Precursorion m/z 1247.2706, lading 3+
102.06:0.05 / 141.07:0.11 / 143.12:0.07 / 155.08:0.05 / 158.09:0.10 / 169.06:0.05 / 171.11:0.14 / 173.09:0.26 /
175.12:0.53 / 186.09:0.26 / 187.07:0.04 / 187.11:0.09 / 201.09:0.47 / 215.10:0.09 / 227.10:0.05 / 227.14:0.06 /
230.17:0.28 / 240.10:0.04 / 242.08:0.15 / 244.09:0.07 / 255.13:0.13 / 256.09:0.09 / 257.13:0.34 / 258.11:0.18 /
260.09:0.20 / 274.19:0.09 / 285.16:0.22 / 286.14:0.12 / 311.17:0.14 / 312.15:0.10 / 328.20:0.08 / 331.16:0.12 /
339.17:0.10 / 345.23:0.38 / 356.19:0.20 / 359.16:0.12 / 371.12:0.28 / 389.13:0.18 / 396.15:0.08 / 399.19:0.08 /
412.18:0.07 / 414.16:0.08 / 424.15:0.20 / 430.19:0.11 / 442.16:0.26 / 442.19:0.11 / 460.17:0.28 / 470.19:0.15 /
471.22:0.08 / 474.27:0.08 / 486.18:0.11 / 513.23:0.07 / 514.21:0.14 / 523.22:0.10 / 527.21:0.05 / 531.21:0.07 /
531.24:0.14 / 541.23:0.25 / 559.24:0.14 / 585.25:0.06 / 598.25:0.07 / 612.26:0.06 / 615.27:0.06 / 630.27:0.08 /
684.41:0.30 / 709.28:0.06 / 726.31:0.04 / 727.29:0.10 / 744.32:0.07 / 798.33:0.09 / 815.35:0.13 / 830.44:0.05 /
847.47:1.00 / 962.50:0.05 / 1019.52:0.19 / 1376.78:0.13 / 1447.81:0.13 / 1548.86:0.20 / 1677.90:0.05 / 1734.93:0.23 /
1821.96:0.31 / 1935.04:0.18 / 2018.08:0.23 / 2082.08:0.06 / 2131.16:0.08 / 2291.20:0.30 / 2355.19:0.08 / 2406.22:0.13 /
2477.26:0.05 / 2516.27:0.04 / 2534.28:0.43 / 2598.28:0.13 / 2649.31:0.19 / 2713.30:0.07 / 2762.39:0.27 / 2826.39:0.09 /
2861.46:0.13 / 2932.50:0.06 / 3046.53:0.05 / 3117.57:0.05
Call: AEGSDVANAVLDGADC(cam)IM(ox)LSGETAK(tmt)GDYPLEAVR
Reliability: confident
Modifications: carbamidomethylation on C16, oxidation on M18 and a TMT 6/10/11-plex tag on K25
Molecular formula: C154[13C]4H256N41[15N]O58S2
Monoisotopic mass: 3738.7920 Da
Mass error: -0.5 ppm
Matched intensity: 80%
Bonds covered: 27 of 33
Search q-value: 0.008
Measured neutral mass: 3738.790 Da
What each peak is: 102.06: imm E; 143.12: internal VA-CO; 158.09: y(1)-NH3; 169.06: internal EG-H2O; 171.11: internal VA; 173.09: a(2); 175.12: y(1); 186.09: internal AN; 187.07: internal EG; 187.11: internal DV-CO; 201.09: b(2); 215.10: internal DV; 230.17: tag ion; 240.10: b(3)-H2O; 242.08: internal GSD-H2O; 244.09: internal DGA; 257.13: internal ANA; 258.11: b(3); 260.09: internal GSD; 274.19: y(2); 285.16: internal VAN; 286.14: internal DVA; 328.20: y(3)-NH3; 345.23: y(3); 356.19: internal VANA; 359.16: internal GSDV; 389.13: internal EGSD; 442.16: b(5)-H2O; 460.17: b(5); 474.27: y(4); 531.24: a(6); 541.23: b(6)-H2O; 559.24: b(6); 612.26: b(7)-H2O; 630.27: b(7); 684.41: y(6); 726.31: b(8)-H2O; 727.29: b(8)-NH3; 744.32: b(8); 798.33: b(9)-NH3; 815.35: b(9); 830.44: y(7)-NH3; 847.47: y(7); 962.50: y(8); 1019.52: y(9); 1376.78: y(10); 1447.81: y(11); 1548.86: y(12); 1677.90: y(13); 1734.93: y(14); 1821.96: y(15); 1935.04: y(16); 2018.08: y(17)-CH4SO; 2082.08: y(17); 2131.16: y(18)-CH4SO; 2291.20: y(19)-CH4SO; 2355.19: y(19); 2406.22: y(20)-CH4SO; 2477.26: y(21)-CH4SO; 2534.28: y(22)-CH4SO; 2598.28: y(22); 2649.31: y(23)-CH4SO; 2713.30: y(23); 2762.39: y(24)-CH4SO; 2826.39: y(24); 2861.46: y(25)-CH4SO; 2932.50: y(26)-CH4SO; 3046.53: y(27)-CH4SO; 3117.57: y(28)-CH4SO

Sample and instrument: Source organism: Homo sapiens. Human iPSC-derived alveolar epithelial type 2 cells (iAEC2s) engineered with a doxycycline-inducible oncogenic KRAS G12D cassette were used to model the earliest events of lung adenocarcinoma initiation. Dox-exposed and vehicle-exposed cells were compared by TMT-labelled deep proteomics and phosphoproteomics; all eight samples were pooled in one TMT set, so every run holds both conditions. Recorded for this sample: strain: iPSC line with NKX2-1 GFP and SFTPC tdTomato reporters; material: iPSC-derived alveolar epithelial type 2 cells; genotype: doxycycline-inducible KRAS G12D in AAVS1; extract: whole proteome; tmt mix: doxycycline vs vehicle. The enzyme used for digestion was trypsin. Instrument of acquisition: Q Exactive HF-X. Peaks come from MaxQuant's processed lists, in which most multiply charged fragments are given as 1+.